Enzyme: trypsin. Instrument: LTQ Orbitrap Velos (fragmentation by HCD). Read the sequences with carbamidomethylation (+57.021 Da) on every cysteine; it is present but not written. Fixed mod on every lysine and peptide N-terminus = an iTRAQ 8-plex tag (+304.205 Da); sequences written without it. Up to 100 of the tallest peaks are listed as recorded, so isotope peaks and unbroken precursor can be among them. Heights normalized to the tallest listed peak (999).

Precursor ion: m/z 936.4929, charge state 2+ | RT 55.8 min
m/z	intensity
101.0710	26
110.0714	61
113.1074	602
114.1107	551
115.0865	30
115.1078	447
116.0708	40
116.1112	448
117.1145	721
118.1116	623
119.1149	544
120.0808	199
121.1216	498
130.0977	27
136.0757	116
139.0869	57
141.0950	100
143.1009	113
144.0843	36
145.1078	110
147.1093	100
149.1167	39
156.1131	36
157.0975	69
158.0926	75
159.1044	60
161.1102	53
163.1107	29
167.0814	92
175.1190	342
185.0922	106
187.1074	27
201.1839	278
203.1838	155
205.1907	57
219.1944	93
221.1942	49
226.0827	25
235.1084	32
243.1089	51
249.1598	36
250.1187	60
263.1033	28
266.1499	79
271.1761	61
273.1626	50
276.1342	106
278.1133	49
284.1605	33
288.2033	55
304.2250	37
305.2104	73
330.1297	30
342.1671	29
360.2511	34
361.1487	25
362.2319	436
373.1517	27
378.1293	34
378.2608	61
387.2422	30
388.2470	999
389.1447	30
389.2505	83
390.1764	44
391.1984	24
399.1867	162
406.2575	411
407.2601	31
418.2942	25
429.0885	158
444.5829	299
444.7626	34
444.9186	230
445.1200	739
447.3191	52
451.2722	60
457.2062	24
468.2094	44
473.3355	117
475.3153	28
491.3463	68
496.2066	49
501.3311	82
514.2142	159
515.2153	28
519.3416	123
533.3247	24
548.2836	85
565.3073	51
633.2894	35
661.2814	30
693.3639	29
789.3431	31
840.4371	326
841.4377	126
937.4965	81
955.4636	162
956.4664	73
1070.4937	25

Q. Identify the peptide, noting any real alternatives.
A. {"TIPSVDDFQNYLR": "99%"}

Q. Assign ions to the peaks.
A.
117.1145,reporter ion
118.1116,reporter ion
113.1074,reporter ion
114.1107,reporter ion
119.1149,reporter ion
121.1216,reporter ion
116.1112,reporter ion
115.1078,reporter ion
406.2575,b1
175.1190,y1
840.4371,y6
399.1867,internal PSVD
955.4636,y7
514.2142,internal PSVDD
841.4377,y6 isotope
519.3416,b2
136.0757,imm(Y)
548.2836,y4-NH3
501.3311,b2-H2O
266.1499,internal PSV-H2O
158.0926,y1-NH3
305.2104,tag ion
956.4664,y7 isotope
491.3463,a2
378.2608,a1
271.1761,y2-NH3
451.2722,y3
288.2033,y2
565.3073,y4
390.1764,internal FQN
378.1293,internal DDF
284.1605,internal PSV
407.2601,b1 isotope
330.1297,internal VDD
661.2814,internal PSVDDF
693.3639,y5
515.2153,internal PSVDD isotope
101.0710,imm(Q)
1070.4937,y8
391.1984,internal NYL

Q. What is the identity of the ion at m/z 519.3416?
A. m/z 519.3416 is assigned as b2, that is, the first 2 residues (TI), charge 1+.

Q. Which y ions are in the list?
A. y1, y2, y3, y4, y5, y6, y7 and y8.

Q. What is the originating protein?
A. Ras and Rab interactor 2 (Rin2, A0ABK0LNS3, Rattus norvegicus), residues 821 to 833 (not unique: other genes encoding it, 1).